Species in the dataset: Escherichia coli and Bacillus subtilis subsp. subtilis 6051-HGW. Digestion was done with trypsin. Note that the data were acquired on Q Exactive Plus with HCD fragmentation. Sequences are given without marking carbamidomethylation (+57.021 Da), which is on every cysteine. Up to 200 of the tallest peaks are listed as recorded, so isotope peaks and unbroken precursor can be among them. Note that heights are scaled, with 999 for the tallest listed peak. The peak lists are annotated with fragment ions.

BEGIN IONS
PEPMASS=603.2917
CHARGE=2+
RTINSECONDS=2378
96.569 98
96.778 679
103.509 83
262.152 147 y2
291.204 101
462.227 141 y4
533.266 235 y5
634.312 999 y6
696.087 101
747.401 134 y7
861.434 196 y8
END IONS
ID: ASGENLTAAESR
How sure: near certain
Other possibilities: n/a
Modified residues: none | Calculated mass: 1204.5684 Da | Precursor error: +0.4 ppm | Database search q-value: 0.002 | Measured neutral mass: 1204.569 Da | Order not shown by the fragments: A1-E4, A9-E10, S11-R12